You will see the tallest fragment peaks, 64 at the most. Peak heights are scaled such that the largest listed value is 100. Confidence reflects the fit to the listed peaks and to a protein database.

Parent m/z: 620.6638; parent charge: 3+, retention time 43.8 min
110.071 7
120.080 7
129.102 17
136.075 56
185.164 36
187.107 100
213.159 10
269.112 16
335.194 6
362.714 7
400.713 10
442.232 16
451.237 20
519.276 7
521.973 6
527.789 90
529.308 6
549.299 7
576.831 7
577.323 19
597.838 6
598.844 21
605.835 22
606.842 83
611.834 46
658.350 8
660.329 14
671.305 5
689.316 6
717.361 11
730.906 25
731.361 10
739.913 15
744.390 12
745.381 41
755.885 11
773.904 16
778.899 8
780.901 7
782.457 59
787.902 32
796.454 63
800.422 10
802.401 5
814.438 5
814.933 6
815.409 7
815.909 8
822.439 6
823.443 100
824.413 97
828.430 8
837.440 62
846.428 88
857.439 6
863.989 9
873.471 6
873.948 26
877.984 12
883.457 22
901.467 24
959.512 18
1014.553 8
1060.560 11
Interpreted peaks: y2 +PA (187.107); y5 +RSV (529.308); y6 +E (658.350); y7 +S (745.381); y8 +T (846.428); y9 +I (959.512); y10 +T (1060.560); y13 2+ +RYM (755.885); y14 2+ +H (824.413); y15 2+ +V (873.948); b2 +IV (213.159); b5 2+ +HRY (335.194); b6 +M (800.422); b6 2+ (400.713); b7 +T (901.467); b7 2+ (451.237); b8 +I (1014.553); b12 2+ (744.390); b13 2+ +S (787.902); b14 2+ +V (837.440); y14-H2O 2+ (815.409); b7-H2O (883.457); b7-H2O 2+ (442.232); b9-H2O 2+ (549.299); b13-H2O 2+ (778.899); a2 (185.164); a7 (873.471); imm. H (110.071); imm. Y (136.075); y14-H2O 2+ isotope (815.909)
Best candidate: IVHRYMTITSERSVPA - 0.99
Theoretical neutral mass: 1858.9724 Da
Bonds covered: 13 of 15
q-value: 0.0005
Protein match: EGF-containing fibulin-like extracellular matrix protein 2 (EFEMP2, O95967)
Residues: 343-358
Species: Homo sapiens
Observed mass: 1858.970 Da
Residues whose order the peaks leave open: R4-Y5, P15-A16

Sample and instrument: Species sampled: Homo sapiens. Conditions of this sample: material: tumor tissue; clinical group: clear cell renal cell carcinoma; extract: HLA class II peptides (Tü39 and L243 immunoprecipitation). These are peptides measured without any protease digest. Recorded with HCD fragmentation (instrument: LTQ Orbitrap).